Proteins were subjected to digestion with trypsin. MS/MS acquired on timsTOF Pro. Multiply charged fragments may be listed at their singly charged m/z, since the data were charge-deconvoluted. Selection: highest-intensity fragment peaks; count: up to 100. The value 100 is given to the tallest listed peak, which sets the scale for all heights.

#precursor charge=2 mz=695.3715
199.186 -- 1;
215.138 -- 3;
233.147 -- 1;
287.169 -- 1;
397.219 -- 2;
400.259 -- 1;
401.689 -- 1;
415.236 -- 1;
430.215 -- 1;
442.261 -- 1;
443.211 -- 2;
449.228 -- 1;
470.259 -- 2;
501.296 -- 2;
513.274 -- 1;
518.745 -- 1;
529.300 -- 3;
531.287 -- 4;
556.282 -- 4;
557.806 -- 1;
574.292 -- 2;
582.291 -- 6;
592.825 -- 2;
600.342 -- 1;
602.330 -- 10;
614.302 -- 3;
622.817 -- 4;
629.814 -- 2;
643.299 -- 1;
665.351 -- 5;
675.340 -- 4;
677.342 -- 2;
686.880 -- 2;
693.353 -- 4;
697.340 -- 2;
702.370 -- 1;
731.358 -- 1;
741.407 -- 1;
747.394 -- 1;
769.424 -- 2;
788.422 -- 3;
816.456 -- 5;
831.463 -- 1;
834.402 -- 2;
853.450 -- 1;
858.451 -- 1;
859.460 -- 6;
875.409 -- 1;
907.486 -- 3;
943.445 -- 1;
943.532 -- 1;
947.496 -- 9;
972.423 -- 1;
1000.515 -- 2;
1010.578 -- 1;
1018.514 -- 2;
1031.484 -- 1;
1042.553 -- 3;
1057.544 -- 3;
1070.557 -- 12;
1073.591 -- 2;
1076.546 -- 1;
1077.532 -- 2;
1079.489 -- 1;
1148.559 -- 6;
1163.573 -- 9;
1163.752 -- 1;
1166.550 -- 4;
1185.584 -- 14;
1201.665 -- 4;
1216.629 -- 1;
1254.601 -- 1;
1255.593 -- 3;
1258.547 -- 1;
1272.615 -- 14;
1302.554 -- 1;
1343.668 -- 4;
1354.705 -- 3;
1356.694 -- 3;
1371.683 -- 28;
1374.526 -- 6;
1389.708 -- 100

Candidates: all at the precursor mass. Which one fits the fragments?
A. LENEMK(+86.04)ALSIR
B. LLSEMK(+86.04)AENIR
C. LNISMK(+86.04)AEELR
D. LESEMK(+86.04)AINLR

Best fit: B
Count of matched b and y ions: 0 for A, 10 for B, 1 for C and 1 for D.

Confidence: high, 90%
Interpreted peaks:
  513.274 y4-H2O
  531.287 y4
  556.282 b5-H2O
  574.292 b5
  582.291 y9++
  602.330 y5
  788.422 b6
  816.456 y6
  831.463 a7
  859.460 b7
  947.496 y7
  1076.546 y8
  1163.573 y9